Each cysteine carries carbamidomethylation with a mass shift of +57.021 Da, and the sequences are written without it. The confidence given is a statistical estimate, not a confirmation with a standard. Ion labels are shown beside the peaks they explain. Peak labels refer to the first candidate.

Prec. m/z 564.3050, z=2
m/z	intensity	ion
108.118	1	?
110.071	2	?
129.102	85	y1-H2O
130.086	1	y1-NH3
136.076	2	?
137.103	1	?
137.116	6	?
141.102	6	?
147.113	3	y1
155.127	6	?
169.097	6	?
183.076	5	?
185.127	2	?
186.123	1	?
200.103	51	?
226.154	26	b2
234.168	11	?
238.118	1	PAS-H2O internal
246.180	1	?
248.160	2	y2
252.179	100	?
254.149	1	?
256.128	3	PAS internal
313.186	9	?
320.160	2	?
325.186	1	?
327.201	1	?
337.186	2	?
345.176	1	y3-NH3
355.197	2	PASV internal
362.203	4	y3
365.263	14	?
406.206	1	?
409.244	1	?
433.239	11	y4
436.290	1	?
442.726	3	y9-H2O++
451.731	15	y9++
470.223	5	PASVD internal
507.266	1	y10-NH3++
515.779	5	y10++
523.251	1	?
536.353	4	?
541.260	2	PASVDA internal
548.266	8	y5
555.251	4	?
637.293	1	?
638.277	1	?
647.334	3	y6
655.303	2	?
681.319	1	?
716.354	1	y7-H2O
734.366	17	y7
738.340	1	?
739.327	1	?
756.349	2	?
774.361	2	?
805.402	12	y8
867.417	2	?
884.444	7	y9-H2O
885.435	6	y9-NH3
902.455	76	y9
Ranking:
- PKPASVDANTK (near certain, 99%)
Modifications: none
Chemical formula: C48H82N14O17
Intensity explained: 54%
Cleavages seen: 10 of 10
Residues whose order the peaks leave open: none

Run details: Sample source (organism): Homo sapiens. Conditions of this sample: strain: HEK293; material: cells; extract: total proteome; method: SILAC labelling; fraction: 01. Digestion was done with trypsin. The fragments were produced by HCD.